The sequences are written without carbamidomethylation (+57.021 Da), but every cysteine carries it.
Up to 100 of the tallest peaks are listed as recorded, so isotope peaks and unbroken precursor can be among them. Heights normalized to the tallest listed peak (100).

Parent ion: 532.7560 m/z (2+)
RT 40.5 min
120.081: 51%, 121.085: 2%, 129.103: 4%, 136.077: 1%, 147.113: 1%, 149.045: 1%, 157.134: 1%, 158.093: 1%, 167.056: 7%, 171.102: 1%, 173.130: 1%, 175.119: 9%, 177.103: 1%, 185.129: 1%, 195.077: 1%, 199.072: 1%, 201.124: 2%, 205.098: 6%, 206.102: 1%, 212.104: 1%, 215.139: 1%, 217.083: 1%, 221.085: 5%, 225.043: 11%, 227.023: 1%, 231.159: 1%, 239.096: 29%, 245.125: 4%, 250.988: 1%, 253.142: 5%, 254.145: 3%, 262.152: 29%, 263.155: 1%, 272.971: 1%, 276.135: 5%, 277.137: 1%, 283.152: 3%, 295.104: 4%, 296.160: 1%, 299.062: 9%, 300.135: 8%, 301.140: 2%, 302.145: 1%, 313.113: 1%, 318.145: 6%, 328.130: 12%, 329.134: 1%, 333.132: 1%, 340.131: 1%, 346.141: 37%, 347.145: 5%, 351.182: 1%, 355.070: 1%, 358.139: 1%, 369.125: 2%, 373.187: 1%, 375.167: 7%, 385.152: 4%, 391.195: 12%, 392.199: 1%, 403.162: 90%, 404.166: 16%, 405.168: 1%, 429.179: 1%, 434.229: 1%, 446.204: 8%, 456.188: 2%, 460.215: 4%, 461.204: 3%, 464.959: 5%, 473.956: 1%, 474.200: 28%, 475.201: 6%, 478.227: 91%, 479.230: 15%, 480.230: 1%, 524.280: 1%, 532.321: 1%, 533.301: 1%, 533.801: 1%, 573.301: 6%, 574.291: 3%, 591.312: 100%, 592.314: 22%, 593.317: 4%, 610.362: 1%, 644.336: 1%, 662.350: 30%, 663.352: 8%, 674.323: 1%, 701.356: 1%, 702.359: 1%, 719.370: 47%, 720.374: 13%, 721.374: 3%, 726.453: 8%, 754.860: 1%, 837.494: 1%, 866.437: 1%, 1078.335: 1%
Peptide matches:
* (pyro)-QSFGALSESR (0.99)
PTMs: cyclisation to pyroglutamate on the N-terminus
Bond coverage: 8 of 9
From protein: E3 ubiquitin-protein ligase RNF13 (RNF13, O43567)
Residues: 321-330
Measured neutral mass: 1063.497 Da
Residues the ladder does not order: Q1-S2
Peaks accounted for:
120.081  imm. F
121.085  imm. F isotope
157.134  internal AL-28
158.093  y1-17
173.130  internal LS-28
175.119  y1
177.103  internal FG-28
185.129  internal AL
199.072  b2
201.124  internal LS
205.098  internal FG
206.102  internal FG isotope
217.083  internal SE
245.125  y2-17
262.152  y2
263.155  y2 isotope
276.135  internal FGA
277.137  internal FGA isotope
296.160  y5^2
318.145  a3
328.130  b3-18
329.134  b3-18 isotope
346.141  b3
347.145  b3 isotope
351.182  y7-18^2
373.187  y3-18
375.167  a4
385.152  b4-18
391.195  y3
392.199  y3 isotope
403.162  b4
404.166  b4 isotope
405.168  b4 2nd isotope
446.204  a5
456.188  b5-18
460.215  y4-18
461.204  y4-17
474.200  b5
475.201  b5 isotope
478.227  y4
479.230  y4 isotope
480.230  y4 2nd isotope
573.301  y5-18
574.291  y5-17
591.312  y5
592.314  y5 isotope
593.317  y5 2nd isotope
644.336  y6-18
662.350  y6
663.352  y6 isotope
674.323  b7
701.356  y7-18
702.359  y7-18 isotope
719.370  y7
720.374  y7 isotope
721.374  y7 2nd isotope
866.437  y8

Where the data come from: Organism of origin: Homo sapiens. Fragmentation was carried out by HCD.